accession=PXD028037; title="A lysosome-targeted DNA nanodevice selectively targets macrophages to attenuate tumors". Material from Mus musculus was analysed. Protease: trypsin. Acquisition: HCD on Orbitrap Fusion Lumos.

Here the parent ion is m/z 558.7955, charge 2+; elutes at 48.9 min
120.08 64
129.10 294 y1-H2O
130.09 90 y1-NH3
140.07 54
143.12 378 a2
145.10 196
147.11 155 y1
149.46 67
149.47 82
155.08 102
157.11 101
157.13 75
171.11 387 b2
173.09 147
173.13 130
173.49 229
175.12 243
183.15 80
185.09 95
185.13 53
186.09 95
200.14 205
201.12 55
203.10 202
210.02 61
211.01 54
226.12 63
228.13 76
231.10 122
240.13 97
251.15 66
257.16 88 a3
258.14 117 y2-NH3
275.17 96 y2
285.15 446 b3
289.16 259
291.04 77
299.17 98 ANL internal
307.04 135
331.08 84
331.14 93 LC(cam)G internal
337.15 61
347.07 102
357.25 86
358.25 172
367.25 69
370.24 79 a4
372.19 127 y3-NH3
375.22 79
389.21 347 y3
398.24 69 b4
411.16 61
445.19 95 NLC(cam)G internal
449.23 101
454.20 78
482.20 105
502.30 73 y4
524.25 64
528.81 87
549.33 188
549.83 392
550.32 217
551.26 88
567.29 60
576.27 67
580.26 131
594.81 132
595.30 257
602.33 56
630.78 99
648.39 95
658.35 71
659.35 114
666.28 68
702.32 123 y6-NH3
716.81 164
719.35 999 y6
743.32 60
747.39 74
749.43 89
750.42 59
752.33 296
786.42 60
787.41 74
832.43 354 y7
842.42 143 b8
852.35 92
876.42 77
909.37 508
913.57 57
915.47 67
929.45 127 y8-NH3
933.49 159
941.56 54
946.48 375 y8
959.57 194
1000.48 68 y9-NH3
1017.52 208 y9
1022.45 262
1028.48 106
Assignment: VANLC(cam)GINQK
Posterior probability: 99%
PTMs: carbamidomethylation on C5
Precursor error: +0.6 ppm